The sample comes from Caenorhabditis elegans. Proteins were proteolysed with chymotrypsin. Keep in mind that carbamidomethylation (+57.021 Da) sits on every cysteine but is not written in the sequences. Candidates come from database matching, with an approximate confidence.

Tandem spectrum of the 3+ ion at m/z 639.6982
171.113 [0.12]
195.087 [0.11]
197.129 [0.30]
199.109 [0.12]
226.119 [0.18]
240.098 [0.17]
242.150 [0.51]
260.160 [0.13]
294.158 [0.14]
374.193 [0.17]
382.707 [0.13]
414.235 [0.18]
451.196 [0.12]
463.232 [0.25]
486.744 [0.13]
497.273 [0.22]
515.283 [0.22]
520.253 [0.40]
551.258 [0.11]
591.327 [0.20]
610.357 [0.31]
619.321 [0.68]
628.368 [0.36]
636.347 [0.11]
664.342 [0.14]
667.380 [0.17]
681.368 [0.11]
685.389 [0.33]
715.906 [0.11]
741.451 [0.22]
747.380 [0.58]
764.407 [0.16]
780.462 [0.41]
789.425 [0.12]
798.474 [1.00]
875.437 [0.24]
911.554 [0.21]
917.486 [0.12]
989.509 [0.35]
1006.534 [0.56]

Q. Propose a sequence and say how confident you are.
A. GLDKTIIGLPVEHGVQQL
Match probability: 99%

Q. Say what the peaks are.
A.
260.160	y2
681.368	y6
1006.534	y9
171.113	b2
414.235	b4
515.283	b5
628.368	b6
741.451	b7
798.474	b8
911.554	b9
715.906	b14^2
242.150	y2-H2O
664.342	y6-NH3
989.509	y9-NH3
199.109	b4-NH3^2
497.273	b5-H2O
610.357	b6-H2O
780.462	b8-H2O
195.087	HG internal
197.129	PV internal
294.158	HGV internal
463.232	PVEH internal
520.253	PVEHG internal
619.321	PVEHGV internal

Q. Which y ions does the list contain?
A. y2, y6 and y9.